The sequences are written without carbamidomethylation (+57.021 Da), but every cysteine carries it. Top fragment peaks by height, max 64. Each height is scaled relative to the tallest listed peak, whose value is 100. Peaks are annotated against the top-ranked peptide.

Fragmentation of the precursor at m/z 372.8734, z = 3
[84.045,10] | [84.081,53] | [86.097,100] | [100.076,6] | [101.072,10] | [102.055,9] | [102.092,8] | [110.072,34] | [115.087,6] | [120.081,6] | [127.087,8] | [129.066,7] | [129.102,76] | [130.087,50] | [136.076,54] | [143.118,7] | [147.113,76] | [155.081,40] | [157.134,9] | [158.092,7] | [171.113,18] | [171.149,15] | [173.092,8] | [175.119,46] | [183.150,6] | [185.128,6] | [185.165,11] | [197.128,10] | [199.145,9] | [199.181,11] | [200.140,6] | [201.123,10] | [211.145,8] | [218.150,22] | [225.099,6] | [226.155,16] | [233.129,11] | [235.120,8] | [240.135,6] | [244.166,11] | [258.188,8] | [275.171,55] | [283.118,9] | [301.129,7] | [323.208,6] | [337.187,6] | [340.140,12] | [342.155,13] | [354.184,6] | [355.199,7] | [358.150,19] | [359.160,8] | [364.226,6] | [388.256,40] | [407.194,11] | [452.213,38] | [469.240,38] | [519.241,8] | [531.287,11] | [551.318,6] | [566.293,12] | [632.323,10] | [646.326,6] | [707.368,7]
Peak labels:
84.05	imm E-H2O
84.08	imm K-NH3
86.10	imm L/I
101.07	int GA-CO
102.06	imm E
129.07	int GA
129.10	y1-H2O
130.09	y1-NH3
136.08	imm Y
143.12	int IG-CO
147.11	y1
171.11	int IG
200.14	y2-H2O
201.12	y2-NH3
218.15	y2
226.16	b2
275.17	y3
337.19	b3-H2O
355.20	b3
388.26	y4
452.21	b4-NH3
469.24	b4
551.32	y5
566.29	b5
Hits:
#1 KPENPYIGAK 0.99
Calculated monoisotopic mass: 1115.5975 Da
Intensity explained: 62%
Bonds covered: 8 of 9
Protein match: MICOS complex subunit MIC60-2 (immt-2, Q9XXN2)
Residues: 127-136
Organism: Caenorhabditis elegans
Observed mass: 1115.598 Da
Stretches of unproven order: K1-P2

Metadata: Species in the dataset: Caenorhabditis elegans and Homo sapiens. The peptides come from proteins digested with trypsin. These are HCD spectra acquired on Q Exactive HF.